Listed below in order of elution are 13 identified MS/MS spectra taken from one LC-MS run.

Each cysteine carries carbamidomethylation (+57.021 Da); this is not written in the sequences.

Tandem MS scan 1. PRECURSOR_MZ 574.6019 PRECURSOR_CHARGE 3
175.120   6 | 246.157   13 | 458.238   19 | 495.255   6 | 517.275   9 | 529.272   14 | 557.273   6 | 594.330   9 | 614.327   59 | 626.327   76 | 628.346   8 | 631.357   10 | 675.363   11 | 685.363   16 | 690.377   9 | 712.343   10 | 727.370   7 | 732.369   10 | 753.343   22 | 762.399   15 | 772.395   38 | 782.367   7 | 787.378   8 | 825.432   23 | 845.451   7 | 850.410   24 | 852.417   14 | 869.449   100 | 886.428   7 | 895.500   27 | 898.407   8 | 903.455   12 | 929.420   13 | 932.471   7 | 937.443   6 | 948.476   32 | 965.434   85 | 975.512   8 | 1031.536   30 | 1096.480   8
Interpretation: GPMGHVGGGTGGMPAPDAR
Conf.: 90%
Matched peaks: 175.120 = y1; 246.157 = y2; 458.238 = y4; 529.272 = y5; 626.327 = y6; 965.434 = b12; 1096.480 = b13

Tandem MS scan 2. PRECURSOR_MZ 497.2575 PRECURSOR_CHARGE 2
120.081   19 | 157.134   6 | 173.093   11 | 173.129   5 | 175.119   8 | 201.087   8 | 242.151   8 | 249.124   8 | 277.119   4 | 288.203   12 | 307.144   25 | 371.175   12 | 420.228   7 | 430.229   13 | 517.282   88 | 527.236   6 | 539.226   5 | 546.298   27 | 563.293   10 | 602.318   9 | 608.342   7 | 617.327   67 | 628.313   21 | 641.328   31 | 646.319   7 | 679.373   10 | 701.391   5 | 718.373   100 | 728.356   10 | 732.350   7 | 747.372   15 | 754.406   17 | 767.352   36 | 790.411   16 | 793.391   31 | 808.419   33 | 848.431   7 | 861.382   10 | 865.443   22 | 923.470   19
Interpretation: AGFTAEELR
Conf.: 99%
Matched peaks: 120.081 = imm. F; 175.119 = y1; 288.203 = y2; 617.327 = y5; 718.373 = y6; 865.443 = y7

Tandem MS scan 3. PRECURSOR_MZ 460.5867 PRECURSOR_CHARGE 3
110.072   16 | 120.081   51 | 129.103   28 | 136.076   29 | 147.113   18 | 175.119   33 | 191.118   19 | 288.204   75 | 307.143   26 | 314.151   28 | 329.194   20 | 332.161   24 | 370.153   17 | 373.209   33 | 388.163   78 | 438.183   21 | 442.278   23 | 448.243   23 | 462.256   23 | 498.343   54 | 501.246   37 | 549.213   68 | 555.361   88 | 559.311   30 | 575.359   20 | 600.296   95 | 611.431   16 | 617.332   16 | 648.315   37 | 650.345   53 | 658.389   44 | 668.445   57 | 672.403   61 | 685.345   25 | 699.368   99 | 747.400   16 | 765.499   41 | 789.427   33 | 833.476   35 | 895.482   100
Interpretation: NTVAVPLHWSQK
Conf.: 85%
Matched peaks: 110.072 = imm. H; 129.103 = y1-H2O; 147.113 = y1; 448.243 = y7^2+; 617.332 = b11^2+; 685.345 = y5; 895.482 = y7

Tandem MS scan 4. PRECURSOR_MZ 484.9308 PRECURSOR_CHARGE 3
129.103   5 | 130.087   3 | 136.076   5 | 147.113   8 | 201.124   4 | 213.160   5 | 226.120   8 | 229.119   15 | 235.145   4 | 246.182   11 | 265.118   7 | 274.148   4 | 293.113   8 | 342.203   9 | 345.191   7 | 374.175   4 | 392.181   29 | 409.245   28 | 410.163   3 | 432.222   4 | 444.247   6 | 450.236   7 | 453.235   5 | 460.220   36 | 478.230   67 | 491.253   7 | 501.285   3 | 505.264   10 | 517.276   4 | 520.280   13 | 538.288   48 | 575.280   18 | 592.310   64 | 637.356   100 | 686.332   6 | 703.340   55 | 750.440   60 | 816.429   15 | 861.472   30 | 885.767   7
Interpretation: KFDSPQIVEYVK
Conf.: 99%
Matched peaks: 129.103 = y1-H2O; 130.087 = y1-NH3; 136.076 = imm. Y; 147.113 = y1; 201.124 = int VE-CO; 213.160 = int IV; 226.120 = int PQ; 229.119 = int VE; 246.182 = y2; 265.118 = int EY-CO; 293.113 = int EY; 342.203 = int IVE; 374.175 = b3-NH3; 392.181 = int VEY; 409.245 = y3; 450.236 = a4; 460.220 = b4-H2O; 478.230 = b4; 491.253 = int VEYV; 505.264 = int IVEY; 520.280 = y4-H2O; 538.288 = y4; 575.280 = b5; 637.356 = y5; 703.340 = b6; 750.440 = y6; 816.429 = b7; 861.472 = y7-NH3

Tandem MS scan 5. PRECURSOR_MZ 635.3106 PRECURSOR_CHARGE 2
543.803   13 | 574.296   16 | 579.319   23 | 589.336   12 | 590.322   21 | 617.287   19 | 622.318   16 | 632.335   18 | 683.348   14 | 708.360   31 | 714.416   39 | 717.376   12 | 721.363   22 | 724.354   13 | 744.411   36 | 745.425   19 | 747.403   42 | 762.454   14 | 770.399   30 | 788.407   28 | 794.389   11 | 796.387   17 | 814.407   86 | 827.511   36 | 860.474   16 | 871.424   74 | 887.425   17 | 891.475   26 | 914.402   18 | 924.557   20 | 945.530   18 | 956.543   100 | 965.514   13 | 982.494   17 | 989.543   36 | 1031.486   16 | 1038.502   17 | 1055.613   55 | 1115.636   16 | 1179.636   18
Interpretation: YDMIIVDTSGR
Conf.: 90%
Matched peaks: 617.287 = y6-NH3; 717.376 = b6-H2O; 747.403 = y7; 860.474 = y8; 1038.502 = b9

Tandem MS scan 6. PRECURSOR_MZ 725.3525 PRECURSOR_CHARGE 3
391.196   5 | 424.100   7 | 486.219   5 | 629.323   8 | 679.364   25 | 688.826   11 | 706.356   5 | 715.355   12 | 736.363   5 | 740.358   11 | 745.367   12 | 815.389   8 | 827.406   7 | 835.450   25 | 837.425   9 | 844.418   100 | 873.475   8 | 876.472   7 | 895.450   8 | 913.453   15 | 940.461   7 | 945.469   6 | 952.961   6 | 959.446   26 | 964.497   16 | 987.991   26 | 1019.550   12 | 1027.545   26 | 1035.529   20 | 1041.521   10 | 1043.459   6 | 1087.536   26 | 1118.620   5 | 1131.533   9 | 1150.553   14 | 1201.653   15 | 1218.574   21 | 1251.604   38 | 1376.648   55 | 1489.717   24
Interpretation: AQADDALIGTMKDPQLDSER
Conf.: 90%
Matched peaks: 391.196 = y3; 688.826 = y12^2+; 736.363 = y13-H2O^2+; 745.367 = y13^2+; 827.406 = y7-NH3; 837.425 = y15^2+; 844.418 = y7; 959.446 = y8; 987.991 = y18^2+; 1087.536 = y9; 1218.574 = y10; 1376.648 = y12; 1489.717 = y13

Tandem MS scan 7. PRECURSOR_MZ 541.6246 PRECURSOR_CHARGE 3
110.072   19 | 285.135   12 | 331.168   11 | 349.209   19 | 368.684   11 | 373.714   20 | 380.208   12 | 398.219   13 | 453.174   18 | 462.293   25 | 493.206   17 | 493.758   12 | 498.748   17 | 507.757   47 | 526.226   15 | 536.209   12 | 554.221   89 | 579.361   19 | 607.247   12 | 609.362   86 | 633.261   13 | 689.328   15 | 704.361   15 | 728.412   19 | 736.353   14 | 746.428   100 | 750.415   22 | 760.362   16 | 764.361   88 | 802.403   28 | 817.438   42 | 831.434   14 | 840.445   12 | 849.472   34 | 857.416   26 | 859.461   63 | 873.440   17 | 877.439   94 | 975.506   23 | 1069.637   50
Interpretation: GEEHTPIIHFLTTK
Conf.: 99%
Matched peaks: 110.072 = imm. H; 285.135 = int HF; 349.209 = y3; 373.714 = y6^2+; 398.219 = int IHF; 453.174 = b4; 462.293 = y4; 498.748 = b9-H2O^2+; 507.757 = b9^2+; 526.226 = a5; 536.209 = b5-H2O; 554.221 = b5; 609.362 = y5; 633.261 = b6-H2O; 728.412 = y6-H2O; 746.428 = y6; 764.361 = b7; 877.439 = b8; 1069.637 = y9

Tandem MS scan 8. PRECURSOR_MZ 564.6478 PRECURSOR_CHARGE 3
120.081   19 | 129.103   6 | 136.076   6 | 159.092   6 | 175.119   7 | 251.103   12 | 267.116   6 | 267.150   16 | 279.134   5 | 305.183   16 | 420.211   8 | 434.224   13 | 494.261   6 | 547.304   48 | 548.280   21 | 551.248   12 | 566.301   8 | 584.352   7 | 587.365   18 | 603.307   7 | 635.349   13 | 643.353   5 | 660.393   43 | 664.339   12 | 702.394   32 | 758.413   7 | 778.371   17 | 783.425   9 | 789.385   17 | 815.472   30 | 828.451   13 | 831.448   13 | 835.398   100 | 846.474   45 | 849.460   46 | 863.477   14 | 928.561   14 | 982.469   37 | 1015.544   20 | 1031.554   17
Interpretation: HKNPALNAWLLETGK
Conf.: 90%
Matched peaks: 129.103 = y1-H2O; 159.092 = imm. W; 305.183 = y3; 434.224 = y4; 547.304 = y5; 660.393 = y6; 828.451 = b8-H2O; 1031.554 = y9

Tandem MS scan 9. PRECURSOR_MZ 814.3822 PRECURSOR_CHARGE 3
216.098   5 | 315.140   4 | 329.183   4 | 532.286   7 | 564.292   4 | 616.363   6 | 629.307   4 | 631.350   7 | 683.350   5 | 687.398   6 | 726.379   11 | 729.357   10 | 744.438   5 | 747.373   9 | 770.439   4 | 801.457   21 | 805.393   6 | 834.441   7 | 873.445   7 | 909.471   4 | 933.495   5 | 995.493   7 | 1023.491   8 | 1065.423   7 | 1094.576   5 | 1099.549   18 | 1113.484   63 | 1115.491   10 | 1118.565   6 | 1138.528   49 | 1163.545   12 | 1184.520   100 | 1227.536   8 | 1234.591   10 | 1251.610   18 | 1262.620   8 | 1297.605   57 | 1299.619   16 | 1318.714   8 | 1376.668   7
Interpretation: GTGVVM(ox)SVPSDAPDDYM(ox)ALQDIK
Conf.: 90%
Matched peaks: 216.098 = b3; 616.363 = y5; 687.398 = y6; 729.357 = b8-H2O; 747.373 = b8; 770.439 = y7-CH4SO; 834.441 = y7; 1227.536 = y10

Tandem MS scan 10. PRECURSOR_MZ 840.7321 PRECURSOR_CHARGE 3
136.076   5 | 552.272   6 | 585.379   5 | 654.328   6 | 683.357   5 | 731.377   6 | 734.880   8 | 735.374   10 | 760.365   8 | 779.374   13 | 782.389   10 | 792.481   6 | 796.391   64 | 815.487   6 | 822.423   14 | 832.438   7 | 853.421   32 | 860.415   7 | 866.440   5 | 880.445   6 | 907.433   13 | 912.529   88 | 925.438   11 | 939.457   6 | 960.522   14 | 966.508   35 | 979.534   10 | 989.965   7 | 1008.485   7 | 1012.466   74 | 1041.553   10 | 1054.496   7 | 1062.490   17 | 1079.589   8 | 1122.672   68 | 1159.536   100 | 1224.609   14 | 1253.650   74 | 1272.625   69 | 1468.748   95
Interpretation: EDVETLSDYPVLFSEPNLHCR
Conf.: 90%
Matched peaks: 136.076 = imm. Y; 734.880 = y12^2+; 779.374 = y6-NH3; 796.391 = y6; 907.433 = y7-H2O; 925.438 = y7; 1012.466 = y8; 1159.536 = y9; 1272.625 = y10; 1468.748 = y12

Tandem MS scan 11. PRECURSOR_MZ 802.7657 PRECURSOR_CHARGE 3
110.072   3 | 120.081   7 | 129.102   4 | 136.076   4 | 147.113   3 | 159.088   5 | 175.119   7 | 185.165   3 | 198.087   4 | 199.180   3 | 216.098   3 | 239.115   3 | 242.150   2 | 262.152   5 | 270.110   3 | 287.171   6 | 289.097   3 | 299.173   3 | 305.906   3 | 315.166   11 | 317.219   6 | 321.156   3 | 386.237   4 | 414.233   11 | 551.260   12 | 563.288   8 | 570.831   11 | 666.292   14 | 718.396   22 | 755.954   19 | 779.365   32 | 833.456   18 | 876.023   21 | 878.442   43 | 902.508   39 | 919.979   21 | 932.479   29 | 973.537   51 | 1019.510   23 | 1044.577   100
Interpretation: GSAVVIGSGFTGTEVAAALCQLGLK
Conf.: 90%
Matched peaks: 120.081 = imm. F; 129.102 = y1-H2O; 147.113 = y1; 198.087 = b3-H2O; 216.098 = b3; 242.150 = int QL; 287.171 = a4; 289.097 = int CQ; 299.173 = int QLG; 315.166 = b4; 317.219 = y3; 386.237 = a5; 414.233 = b5; 718.396 = y6; 902.508 = y8; 973.537 = y9; 1044.577 = y10

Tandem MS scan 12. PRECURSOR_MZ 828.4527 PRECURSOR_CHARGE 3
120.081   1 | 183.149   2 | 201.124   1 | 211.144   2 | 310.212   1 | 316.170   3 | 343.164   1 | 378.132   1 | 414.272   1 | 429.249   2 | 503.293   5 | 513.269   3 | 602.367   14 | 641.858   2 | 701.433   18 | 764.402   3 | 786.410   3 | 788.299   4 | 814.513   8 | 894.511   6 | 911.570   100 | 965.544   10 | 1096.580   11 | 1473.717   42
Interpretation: SATTVLLHAAMFDDVPLVVSLAGR
Conf.: 90%
Matched peaks: 120.081 = imm. F; 183.149 = int PL-CO; 201.124 = int TV; 211.144 = int PL; 310.212 = int VPL; 343.164 = b4-H2O; 378.132 = int FDD; 503.293 = y5; 602.367 = y6; 701.433 = y7; 786.410 = y15-H2O^2+; 814.513 = y8; 894.511 = b9; 911.570 = y9; 965.544 = b10; 1096.580 = b11; 1473.717 = b14

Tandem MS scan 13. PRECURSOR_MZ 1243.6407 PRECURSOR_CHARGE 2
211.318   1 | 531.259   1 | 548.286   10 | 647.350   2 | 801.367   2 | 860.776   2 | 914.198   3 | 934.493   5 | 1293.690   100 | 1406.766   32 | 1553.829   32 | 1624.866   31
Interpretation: FVENGDSLAFLPYVSSLVPFER
Conf.: 90%
Matched peaks: 531.259 = y4-NH3; 548.286 = y4; 647.350 = y5; 934.493 = y8; 1293.690 = y11; 1406.766 = y12; 1553.829 = y13; 1624.866 = y14

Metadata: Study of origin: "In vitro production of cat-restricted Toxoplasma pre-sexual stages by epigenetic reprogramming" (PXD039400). The study covers Homo sapiens and Toxoplasma gondii RH. Sample details: strain: RH AP2XII-1 mAID / AP2XI-2 mAID; material: infected human foreskin fibroblast cells; genotype: AP2XII-1 and AP2XI-2 conditional double knockdown (auxin-inducible degron); treatment: indole-3-acetic acid (AP2 depletion); time: 48 h; medium: DMEM with 10% fetal bovine serum. enzyme=trypsin. Data acquired on Q Exactive HF.